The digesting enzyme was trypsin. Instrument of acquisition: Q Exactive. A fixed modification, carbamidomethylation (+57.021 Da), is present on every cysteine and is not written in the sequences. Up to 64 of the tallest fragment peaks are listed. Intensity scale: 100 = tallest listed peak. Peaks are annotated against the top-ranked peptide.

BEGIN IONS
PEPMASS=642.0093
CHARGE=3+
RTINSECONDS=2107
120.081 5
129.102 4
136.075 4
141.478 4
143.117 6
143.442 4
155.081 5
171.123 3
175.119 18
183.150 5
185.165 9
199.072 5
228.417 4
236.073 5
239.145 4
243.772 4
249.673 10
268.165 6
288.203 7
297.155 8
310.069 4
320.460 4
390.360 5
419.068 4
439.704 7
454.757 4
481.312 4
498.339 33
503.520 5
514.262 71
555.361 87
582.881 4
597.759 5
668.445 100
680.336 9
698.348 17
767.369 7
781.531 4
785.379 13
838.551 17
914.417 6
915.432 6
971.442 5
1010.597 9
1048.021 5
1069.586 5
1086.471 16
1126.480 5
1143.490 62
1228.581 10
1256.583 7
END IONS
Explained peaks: 175.119 y1 +R, 288.203 y2 +I, 498.339 y4 +PI, 249.673 y4 2+, 555.361 y5 +G, 668.445 y6 +L, 781.531 y7 +I, 838.551 y8 +G, 1010.597 y10 +GD, 514.262 b4, 698.348 b6 +PS, 785.379 b7 +S, 914.417 b8 +E, 971.442 b9 +G, 1086.471 b10 +D, 1143.490 b11 +G, 1256.583 b12 +I, 481.312 y4-NH3, 297.155 b5-H2O 2+, 680.336 b6-H2O, 767.369 b7-H2O, 1228.581 a12, 155.081 GP internal, 268.165 LGP internal
Shortlist:
1. RLEDPSSEGDGILGPIIR (confidence 0.99)
PTMs: none
Chemical formula: C82H138N24O29
Theoretical neutral mass: 1923.0062 Da
Explained intensity: 80%